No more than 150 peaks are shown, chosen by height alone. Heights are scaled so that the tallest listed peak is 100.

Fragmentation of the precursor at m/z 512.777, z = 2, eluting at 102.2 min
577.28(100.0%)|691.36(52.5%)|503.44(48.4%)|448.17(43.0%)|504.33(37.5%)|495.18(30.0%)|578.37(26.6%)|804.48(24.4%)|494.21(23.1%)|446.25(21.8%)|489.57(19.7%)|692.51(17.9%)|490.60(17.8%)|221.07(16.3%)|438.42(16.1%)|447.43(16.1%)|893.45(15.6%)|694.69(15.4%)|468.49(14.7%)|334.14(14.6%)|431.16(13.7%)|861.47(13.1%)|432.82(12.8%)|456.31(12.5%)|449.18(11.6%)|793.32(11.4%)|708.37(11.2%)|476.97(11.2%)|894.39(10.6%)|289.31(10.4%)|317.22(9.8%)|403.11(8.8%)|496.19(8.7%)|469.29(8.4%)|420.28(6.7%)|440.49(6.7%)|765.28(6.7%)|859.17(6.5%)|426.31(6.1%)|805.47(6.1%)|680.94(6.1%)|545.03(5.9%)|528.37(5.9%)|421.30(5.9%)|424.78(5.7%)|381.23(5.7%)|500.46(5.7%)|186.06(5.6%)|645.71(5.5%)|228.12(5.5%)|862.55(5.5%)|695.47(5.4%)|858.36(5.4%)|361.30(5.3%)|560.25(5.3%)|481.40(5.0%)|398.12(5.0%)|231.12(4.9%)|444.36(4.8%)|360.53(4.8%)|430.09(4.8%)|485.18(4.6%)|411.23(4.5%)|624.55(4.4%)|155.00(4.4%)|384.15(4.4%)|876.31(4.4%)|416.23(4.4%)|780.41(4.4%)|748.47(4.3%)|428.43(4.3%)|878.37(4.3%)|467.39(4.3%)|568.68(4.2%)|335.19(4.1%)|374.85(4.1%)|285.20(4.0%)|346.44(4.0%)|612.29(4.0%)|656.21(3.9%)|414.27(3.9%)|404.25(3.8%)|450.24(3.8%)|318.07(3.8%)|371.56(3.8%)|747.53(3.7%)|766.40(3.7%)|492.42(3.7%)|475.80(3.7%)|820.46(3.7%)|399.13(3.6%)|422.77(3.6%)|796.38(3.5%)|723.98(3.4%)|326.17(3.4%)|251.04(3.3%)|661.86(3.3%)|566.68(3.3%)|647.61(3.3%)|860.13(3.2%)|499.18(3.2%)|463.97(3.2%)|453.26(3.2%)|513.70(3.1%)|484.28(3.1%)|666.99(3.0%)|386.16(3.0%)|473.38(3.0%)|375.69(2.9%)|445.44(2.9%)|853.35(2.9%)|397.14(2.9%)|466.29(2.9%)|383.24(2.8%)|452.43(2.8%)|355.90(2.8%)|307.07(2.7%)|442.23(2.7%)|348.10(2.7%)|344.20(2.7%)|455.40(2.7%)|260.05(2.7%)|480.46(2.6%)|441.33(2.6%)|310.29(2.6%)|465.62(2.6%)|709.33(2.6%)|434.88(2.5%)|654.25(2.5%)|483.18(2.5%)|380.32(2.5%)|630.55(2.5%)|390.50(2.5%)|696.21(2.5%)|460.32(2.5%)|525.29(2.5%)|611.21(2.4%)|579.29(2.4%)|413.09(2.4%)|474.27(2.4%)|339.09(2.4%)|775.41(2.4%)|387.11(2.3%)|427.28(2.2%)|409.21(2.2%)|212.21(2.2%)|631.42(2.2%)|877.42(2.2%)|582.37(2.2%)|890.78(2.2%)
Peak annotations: y5 at 577.28; y6 at 691.36; precursor-H2O++ at 503.44; b4 at 448.17; y5 iso1 at 578.37; y7 at 804.48; y6 iso1 at 692.51; b2 at 221.07; b8 at 893.45; b3 at 334.14; b4-NH3 or y8++ at 431.16; y8 at 861.47; b4 iso1 at 449.18; b6 at 708.37; b8 iso1 at 894.39; y5++ at 289.31; y3 at 317.22; y7 iso1 at 805.47; y8 iso1 at 862.55; b6 iso1 at 709.33
Suggested sequence: YGLNPYGKL [99%]
Elemental formula: C49H73N11O13
Cleavages seen: 6 of 8
Termini: one end was not made by the enzyme
Residues the ladder does not order: P5-Y6, G7-K8

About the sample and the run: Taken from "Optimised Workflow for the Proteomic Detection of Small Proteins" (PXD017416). Conditions of this sample: organism: Bacillus subtilis; strain: 168 trp+; material: cells; extract: Arg-C digest; method: LTQ Orbitrap Elite, CID. Fragmented using CID. Low-resolution MS/MS; allow 0.5 m/z on fragment masses.